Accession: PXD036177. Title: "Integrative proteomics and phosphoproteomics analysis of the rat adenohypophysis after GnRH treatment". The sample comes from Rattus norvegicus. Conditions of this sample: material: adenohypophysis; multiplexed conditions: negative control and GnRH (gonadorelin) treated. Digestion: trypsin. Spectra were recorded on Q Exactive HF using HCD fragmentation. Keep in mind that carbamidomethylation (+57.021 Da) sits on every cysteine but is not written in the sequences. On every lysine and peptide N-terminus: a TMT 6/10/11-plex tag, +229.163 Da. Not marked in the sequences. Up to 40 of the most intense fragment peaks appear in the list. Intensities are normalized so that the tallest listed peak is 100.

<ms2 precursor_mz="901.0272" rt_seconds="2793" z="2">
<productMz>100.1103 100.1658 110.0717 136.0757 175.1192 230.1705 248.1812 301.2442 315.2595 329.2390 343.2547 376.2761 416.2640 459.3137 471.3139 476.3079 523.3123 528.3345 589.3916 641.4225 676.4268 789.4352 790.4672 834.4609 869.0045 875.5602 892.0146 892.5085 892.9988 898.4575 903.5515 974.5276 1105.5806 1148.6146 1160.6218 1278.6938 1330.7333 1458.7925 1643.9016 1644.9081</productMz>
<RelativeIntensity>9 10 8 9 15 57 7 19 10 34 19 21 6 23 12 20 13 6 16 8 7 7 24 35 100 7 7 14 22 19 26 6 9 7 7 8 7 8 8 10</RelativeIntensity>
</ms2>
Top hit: LQGLSVSTGALEQIR - secure
Mods: only the fixed ones
Elemental formula: C75[13C]4H138N21[15N]O25
Explained intensity: 28%
Backbone bonds with an ion: 7 of 14
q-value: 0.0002
Protein match: Laminin subunit alpha 3 (Lama3, A0A1B0GWM3)
Protein's organism: Rattus norvegicus
Neutral mass: 1800.040 Da
Order not fixed by the main ion series: S5-V6, S7-E12, Q13-I14
Peak labels: {"230.1705": "cleaved tag", "343.2547": "b1", "175.1192": "y1", "892.5085": "precursor-NH3++", "471.3139": "b2", "315.2595": "a1", "641.4225": "b4", "1458.7925": "y14", "1160.6218": "y11", "892.0146": "precursor-H2O++", "1330.7333": "y13", "416.2640": "y3", "528.3345": "b3", "974.5276": "y9"}